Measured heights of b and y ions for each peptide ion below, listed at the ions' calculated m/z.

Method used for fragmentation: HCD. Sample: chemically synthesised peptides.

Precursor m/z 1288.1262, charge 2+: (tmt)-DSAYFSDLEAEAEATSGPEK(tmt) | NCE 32
(1829.828 3) b15
(1762.854 4) y15
(1728.780 3) b14
(1675.822 4) y14
(1657.743 7) b13
(1560.795 16) y13
(1528.700 5) b12
(1457.663 17) b11
(1447.711 12) y12
(1328.621 18) b10
(1318.669 31) y11
(1257.584 40) b9
(1247.632 20) y10
(1128.541 24) b8
(1118.589 43) y9
(1047.552 27) y8
(1015.457 100) b7
(918.509 59) y7
(900.430 23) b6
(847.472 57) y6
(813.398 53) b5
(746.425 68) y5
(666.330 77) b4
(659.393 78) y4
(602.371 56) y3
(503.266 58) b3
(432.229 26) b2
(376.276 73) y1
(345.197 53) b1

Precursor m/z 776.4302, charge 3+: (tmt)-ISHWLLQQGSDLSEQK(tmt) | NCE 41
(1220.632 2) y9
(1107.651 2) b7
(1092.573 8) y8
(1035.552 4) y7
(979.593 6) b6
(948.520 4) y6
(866.509 15) b5
(833.493 10) y5
(753.424 23) b4
(720.409 23) y4
(633.377 12) y3
(567.345 100) b3
(554.329 3) b7++
(504.334 20) y2
(490.300 7) b6++
(433.758 26) b5++
(430.286 24) b2
(377.216 52) b4++
(376.276 30) y1
(343.254 15) b1
(284.176 11) b3++

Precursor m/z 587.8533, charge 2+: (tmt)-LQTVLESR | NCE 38
(1000.588 13) b7
(913.556 42) b6
(832.452 25) y7
(784.513 35) b5
(704.394 13) y6
(671.429 44) b4
(603.346 4) y5
(572.361 30) b3
(504.278 7) y4
(471.313 15) b2
(391.194 3) y3
(343.254 32) b1
(262.151 100) y2
(175.119 26) y1

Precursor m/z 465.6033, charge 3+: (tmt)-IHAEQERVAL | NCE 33
(915.489 14) y8
(844.452 26) y7
(715.410 42) y6
(680.393 8) b4
(632.354 16) b9++
(596.835 9) b8++
(587.351 21) y5
(551.350 10) b3
(547.301 15) b7++
(526.778 5) y9++
(480.313 74) b2
(469.251 4) b6++
(458.309 10) y4
(404.729 9) b5++
(358.208 2) y6++
(343.254 47) b1
(340.700 30) b4++
(276.179 28) b3++
(240.660 100) b2++
(203.139 7) y2
(132.102 14) y1

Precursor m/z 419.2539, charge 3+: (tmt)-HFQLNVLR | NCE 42
(742.457 2) y6
(642.356 4) b3
(614.398 8) y5
(514.298 15) b2
(501.314 15) y4
(387.271 9) y3
(367.229 100) b1
(321.682 10) b3++
(288.203 14) y2
(257.652 3) b2++
(184.118 19) b1++
(175.119 49) y1

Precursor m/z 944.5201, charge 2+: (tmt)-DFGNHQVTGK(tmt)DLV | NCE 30
(1543.843 5) y12
(1396.775 5) y11
(1225.710 9) y9
(1128.564 4) b8
(1088.651 18) y8
(1027.516 14) b7
(960.593 23) y7
(928.447 27) b6
(885.981 32) b12++
(861.524 34) y6
(829.439 100) b11++
(800.389 26) b5
(772.425 43) y12++
(771.925 18) b10++
(760.477 20) y5
(703.455 4) y4
(663.330 28) b4
(549.287 10) b3
(492.266 12) b2
(346.197 5) y3
(345.197 65) b1
(231.170 5) y2

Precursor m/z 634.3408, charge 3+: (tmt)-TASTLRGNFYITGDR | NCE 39
(1340.716 1) b10
(1042.495 8) y9
(985.474 2) y8
(871.431 4) y7
(863.952 15) b14++
(806.438 2) b13++
(785.902 3) y14++
(777.927 3) b12++
(750.384 3) y13++
(727.404 6) b11++
(724.362 11) y6
(703.419 7) b5
(670.862 18) b10++
(656.344 3) y11++
(599.802 1) y10++
(590.335 20) b4
(589.330 18) b9++
(561.299 14) y5
(515.796 8) b8++
(489.287 9) b3
(448.215 16) y4
(430.264 7) b6++
(402.255 7) b2
(347.167 6) y3
(331.218 10) b1
(290.146 2) y2
(175.119 100) y1